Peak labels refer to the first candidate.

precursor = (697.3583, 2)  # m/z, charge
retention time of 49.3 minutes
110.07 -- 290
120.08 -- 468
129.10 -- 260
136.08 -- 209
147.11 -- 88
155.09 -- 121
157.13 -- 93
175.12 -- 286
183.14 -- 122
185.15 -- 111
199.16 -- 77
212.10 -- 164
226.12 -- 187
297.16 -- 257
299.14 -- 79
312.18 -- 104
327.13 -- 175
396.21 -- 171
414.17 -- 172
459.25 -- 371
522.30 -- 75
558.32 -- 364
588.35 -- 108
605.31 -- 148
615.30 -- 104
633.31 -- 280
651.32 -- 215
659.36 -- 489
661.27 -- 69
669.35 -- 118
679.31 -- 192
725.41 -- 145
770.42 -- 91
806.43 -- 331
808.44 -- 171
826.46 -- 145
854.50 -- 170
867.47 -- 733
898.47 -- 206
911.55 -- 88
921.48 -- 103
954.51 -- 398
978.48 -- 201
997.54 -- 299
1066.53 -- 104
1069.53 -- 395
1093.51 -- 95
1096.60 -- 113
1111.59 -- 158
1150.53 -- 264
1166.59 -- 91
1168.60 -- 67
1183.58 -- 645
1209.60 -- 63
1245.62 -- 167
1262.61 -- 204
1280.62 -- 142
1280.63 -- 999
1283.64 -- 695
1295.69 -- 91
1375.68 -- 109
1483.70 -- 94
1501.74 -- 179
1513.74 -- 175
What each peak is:
m/z 175.12: y1
m/z 522.30: y4
m/z 770.42: y6
m/z 867.47: y7
m/z 954.51: y8
m/z 1069.53: y9
m/z 1183.58: y10
m/z 1280.63: y11
m/z 1262.61: y11-H2O
m/z 327.13: internal PND
m/z 120.08: imm. F
ID: IPNDSPTFSIFR (confidence 99%)
Elemental formula: C64H96N16O19 | Monoisotopic mass: 1392.7038 Da | Matched intensity: 32% | Cleavages seen: 8 of 11 | Measured neutral mass: 1392.702 Da

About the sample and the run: The peptides result from digestion with trypsin.